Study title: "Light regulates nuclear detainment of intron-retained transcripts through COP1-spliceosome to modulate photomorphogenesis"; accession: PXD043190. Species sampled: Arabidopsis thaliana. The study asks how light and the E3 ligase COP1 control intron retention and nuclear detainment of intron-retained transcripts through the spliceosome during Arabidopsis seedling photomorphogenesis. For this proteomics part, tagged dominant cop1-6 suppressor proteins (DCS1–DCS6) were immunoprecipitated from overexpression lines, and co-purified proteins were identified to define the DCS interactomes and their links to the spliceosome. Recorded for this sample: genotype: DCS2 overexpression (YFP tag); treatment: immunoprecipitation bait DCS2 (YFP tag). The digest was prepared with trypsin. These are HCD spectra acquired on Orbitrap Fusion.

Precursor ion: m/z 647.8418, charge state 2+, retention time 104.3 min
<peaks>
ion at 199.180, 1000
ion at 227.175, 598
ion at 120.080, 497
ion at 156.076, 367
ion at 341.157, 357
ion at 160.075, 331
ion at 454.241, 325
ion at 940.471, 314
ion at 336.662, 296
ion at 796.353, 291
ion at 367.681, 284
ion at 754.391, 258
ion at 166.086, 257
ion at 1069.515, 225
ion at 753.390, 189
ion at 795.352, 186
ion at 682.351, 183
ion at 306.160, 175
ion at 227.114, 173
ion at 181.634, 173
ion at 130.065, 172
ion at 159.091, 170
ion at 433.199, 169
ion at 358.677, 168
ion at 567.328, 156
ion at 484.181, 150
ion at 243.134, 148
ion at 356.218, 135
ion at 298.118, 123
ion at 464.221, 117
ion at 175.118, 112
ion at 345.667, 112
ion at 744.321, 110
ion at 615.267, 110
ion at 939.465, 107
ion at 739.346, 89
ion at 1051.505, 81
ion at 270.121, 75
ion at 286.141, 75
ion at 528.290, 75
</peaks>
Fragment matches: {"y1": 156.076, "y2": 227.114, "y3": 341.157, "y4": 454.241, "y5": 567.328, "y6": 682.351, "y7": 753.390, "y8": 939.465, "b2": 227.175, "b3": 356.218, "a2": 199.180, "int. LE": 243.134, "imm. W": 159.091}
Possible identities:
1) ILEWADIINAH	firm, 99%
Precursor error: -2.1 ppm; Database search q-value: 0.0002; Termini: one end was not made by the enzyme